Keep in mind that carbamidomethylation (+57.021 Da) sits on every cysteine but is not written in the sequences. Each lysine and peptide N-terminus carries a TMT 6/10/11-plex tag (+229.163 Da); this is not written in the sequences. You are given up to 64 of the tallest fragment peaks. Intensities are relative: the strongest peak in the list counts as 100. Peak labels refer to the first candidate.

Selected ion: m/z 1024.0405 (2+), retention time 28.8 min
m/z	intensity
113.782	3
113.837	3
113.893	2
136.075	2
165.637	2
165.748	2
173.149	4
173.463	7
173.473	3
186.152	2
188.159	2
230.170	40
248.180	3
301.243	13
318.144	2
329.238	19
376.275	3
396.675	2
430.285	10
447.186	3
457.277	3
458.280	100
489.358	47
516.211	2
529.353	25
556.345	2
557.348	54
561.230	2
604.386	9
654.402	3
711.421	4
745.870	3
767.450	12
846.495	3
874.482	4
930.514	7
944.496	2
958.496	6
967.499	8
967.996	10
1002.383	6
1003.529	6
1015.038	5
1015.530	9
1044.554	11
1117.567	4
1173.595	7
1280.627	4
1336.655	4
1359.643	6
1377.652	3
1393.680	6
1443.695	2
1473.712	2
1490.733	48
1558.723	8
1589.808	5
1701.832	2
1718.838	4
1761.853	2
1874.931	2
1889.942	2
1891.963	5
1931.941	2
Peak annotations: y2 = 489.358, y3 = 604.386, y4 = 767.450, y5 = 930.514, y6 = 1044.554, y7 = 1173.595, y8 = 1336.655, y9 = 1393.680, y10 = 1490.733, y10 2+ = 745.870, y11 = 1589.808, y12 = 1718.838, b1 = 329.238, b2 = 458.280, b3 = 557.348, b4 = 654.402, b5 = 711.421, b6 = 874.482, b7 = 1003.529, b8 = 1117.567, b9 = 1280.627, b10 = 1443.695, b11 = 1558.723, b12 2+ = 958.496, y10-NH3 = 1473.712, y12-NH3 = 1701.832, a1 = 301.243, a2 = 430.285, a3 = 529.353, a6 = 846.495, prec-H2O 2+ = 1015.038, prec-NH3 2+ = 1015.530, internal PGY = 318.144, internal PGYE = 447.186, internal PGYEN = 561.230, immonium Y = 136.075, whole tag = 230.170
Shortlist: {"VEVPGYENYYDKL": "almost certain"}
PTMs: only the fixed ones
Elemental formula: C90[13C]8H145N17[15N]2O28
Calculated mass: 2046.0716 Da
Precursor error: -2.5 ppm
Backbone bonds with an ion: 12 of 12
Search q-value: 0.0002
Observed mass: 2046.066 Da
Order taken from the database: none

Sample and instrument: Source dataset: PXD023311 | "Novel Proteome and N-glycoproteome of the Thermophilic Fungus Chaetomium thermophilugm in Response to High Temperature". Species sampled: Thermochaetoides thermophila. Conditions of this sample: strain: CGMCC 3.17990; material: mycelium; medium: CCM medium; time: 3 days growth; temperature: 30, 50 and 55 °C mixed in one TMT set; fraction: 15. The peptides come from proteins digested with trypsin. For these measurements the instrument was Q Exactive Plus and fragmentation was done by HCD.